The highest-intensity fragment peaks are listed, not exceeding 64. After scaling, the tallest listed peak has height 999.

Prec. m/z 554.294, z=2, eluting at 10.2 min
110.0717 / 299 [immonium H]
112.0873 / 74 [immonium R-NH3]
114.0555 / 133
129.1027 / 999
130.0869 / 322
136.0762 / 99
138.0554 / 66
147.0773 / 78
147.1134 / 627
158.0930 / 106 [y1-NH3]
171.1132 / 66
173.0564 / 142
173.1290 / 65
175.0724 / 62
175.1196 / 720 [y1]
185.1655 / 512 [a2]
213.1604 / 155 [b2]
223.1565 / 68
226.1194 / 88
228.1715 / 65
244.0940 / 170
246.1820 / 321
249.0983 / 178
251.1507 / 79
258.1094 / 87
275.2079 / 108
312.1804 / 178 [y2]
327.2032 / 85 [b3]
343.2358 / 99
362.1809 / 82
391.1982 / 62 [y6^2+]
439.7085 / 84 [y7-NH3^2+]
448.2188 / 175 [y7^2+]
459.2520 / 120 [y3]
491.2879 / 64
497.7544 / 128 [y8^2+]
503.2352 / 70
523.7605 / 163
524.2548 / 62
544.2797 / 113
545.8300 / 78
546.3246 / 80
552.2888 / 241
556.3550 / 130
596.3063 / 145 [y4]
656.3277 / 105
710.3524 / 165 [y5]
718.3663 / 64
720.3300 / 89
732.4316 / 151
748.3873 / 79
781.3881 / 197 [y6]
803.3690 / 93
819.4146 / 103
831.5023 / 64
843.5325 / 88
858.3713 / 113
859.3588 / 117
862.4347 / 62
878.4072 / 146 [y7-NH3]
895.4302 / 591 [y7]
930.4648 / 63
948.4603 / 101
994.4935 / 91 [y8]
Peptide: IVNANHFHR
Est. probability: 99%
Modifications: none; Chemical formula: C49H74N18O12; Precursor neutral mass: 1106.573 Da; Order not fixed by the main ion series: none

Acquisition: Peptides were generated by digestion with trypsin. Fragmentation | HCD.